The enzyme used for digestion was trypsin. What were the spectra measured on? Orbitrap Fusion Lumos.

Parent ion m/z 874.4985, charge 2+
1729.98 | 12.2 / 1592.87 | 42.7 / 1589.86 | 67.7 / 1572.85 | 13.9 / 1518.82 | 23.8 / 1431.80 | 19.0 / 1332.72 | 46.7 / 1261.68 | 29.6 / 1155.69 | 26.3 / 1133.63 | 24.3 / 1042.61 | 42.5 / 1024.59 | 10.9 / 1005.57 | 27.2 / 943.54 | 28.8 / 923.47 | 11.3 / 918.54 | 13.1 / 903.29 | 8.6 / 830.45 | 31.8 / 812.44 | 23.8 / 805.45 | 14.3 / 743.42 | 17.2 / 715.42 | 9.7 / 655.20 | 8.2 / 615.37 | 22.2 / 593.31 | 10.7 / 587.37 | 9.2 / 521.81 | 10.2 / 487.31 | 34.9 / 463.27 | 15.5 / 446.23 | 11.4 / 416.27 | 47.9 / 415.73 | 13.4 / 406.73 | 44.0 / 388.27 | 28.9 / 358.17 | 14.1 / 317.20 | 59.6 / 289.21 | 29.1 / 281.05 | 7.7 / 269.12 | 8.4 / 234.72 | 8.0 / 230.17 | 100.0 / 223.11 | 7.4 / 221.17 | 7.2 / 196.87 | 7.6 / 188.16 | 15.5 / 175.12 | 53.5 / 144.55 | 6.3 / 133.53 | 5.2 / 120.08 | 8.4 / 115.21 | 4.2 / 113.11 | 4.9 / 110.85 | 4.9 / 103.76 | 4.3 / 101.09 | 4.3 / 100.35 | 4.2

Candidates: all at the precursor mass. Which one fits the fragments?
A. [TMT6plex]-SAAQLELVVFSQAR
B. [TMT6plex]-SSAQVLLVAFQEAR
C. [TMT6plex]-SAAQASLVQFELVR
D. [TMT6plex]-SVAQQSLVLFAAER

The answer is [TMT6plex]-SVAQQSLVLFAAER, option D.

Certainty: secure
Peak annotations: 120.08 [immonium F], 175.12 [y1], 230.17 [whole tag], 289.21 [a1], 317.20 [b1], 358.17 [y3-NH3], 388.27 [a2], 416.27 [b2], 446.23 [y4], 487.31 [b3], 587.37 [a4], 593.31 [y5], 615.37 [b4], 715.42 [a5], 743.42 [b5], 805.45 [y7], 812.44 [b6-H2O], 830.45 [b6], 918.54 [y8], 943.54 [b7], 1005.57 [y9], 1024.59 [b8-H2O], 1042.61 [b8], 1133.63 [y10], 1155.69 [b9], 1261.68 [y11], 1332.72 [y12], 1431.80 [y13]